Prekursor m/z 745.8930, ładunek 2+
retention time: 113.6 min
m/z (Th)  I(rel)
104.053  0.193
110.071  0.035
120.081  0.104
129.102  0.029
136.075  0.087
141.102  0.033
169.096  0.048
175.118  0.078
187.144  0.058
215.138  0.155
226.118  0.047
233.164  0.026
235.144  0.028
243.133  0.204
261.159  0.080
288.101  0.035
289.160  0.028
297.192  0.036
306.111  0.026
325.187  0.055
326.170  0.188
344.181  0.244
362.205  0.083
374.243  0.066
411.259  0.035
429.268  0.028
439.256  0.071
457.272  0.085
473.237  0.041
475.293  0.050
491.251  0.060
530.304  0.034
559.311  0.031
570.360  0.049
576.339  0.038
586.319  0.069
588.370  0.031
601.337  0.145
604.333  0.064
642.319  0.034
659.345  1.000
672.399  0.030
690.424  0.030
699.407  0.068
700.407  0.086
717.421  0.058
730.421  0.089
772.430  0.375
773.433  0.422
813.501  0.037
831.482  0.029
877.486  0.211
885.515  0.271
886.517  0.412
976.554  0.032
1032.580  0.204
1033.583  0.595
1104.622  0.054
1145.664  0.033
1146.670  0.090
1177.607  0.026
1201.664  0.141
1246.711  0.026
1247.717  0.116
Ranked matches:
  TGMPAGVFSLIQGGR, probability 0.99
Modified residues: none | Theoretical neutral mass: 1489.7711 Da | Explained intensity: 25% | Cleavages seen: 9 of 14 | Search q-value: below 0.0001 | Observed mass: 1489.771 Da | Order not fixed by the main ion series: T1-M3, S9-L10, I11-Q12
Labelled peaks: 175.12 [y(1)], 289.16 [y(3)], 530.30 [y(5)], 730.42 [y(7)], 877.49 [y(8)], 976.55 [y(9)], 1033.58 [y(10)], 1104.62 [y(11)], 1201.66 [y(12)], 601.34 [y(12)²⁺], 226.12 [internal PAG], 325.19 [internal PAGV], 104.05 [M immonium], 120.08 [F immonium]
Another precursor seems to contribute: LETLFLLPASQTR (2+, m/z 744.92): 243.13 [b(2)], 344.18 [b(3)], 604.33 [b(5)], 659.35 [y(6)], 717.42 [b(6)], 772.43 [y(7)], 885.52 [y(8)], 1032.58 [y(9)], 1145.66 [y(10)], 1246.71 [y(11)]

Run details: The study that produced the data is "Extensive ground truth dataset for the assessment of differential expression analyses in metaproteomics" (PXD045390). Protein digestion was performed with trypsin. Note that the data were acquired on Orbitrap Exploris 480 with HCD fragmentation.